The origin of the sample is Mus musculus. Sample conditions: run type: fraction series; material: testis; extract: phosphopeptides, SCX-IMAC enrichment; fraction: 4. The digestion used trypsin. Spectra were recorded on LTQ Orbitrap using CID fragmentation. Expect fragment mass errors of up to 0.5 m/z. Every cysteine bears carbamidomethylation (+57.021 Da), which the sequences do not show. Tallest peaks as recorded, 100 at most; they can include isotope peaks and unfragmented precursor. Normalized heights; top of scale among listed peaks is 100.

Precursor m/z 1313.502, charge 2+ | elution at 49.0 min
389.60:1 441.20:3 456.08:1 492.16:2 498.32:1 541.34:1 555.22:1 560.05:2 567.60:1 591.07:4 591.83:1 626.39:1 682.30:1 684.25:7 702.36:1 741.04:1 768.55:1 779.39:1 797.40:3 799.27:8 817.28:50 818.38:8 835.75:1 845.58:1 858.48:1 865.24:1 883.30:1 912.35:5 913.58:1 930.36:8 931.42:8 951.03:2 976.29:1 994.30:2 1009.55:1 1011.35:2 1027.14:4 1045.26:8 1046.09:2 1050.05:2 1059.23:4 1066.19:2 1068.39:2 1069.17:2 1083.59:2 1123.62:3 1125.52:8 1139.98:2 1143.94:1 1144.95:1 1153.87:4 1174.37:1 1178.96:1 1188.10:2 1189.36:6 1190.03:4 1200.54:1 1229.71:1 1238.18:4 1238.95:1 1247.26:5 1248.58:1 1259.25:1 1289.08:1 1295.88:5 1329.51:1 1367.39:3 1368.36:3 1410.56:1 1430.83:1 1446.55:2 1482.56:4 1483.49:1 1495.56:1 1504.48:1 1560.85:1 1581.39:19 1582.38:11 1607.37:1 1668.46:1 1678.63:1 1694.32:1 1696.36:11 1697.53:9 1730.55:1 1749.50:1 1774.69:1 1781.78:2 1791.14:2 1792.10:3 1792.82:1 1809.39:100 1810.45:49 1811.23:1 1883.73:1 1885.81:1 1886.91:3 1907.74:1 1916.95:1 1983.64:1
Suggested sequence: FSEMMDHMGGDEDVDLPEVDGADD [confident]
Molecular formula: C106H156N26O46S3
Matched intensity: 74%
Cleavages seen: 10 of 23
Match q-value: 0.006
Source protein: Prostaglandin E synthase 3 (Ptges3, Q9R0Q7)
Residues: 123-146
Measured neutral mass: 2624.989 Da
Residues the ladder does not order: F1-D11, P17-E18, V19-D20
Peaks accounted for: 591.07 [y6], 684.25 [b12++], 799.27 [y8-H2O], 817.28 [y8], 818.38 [y8 isotope], 912.35 [y9-H2O], 930.36 [y9], 1027.14 [y10-H2O], 1045.26 [y10], 1046.09 [y10 isotope], 1125.52 [b20++], 1153.87 [b21++], 1189.36 [b22++], 1238.18 [b11], 1367.39 [b12], 1368.36 [b12 isotope], 1482.56 [b13], 1483.49 [b13 isotope], 1581.39 [b14], 1582.38 [b14 isotope], 1696.36 [b15], 1697.53 [b15 isotope], 1809.39 [b16], 1810.45 [b16 isotope]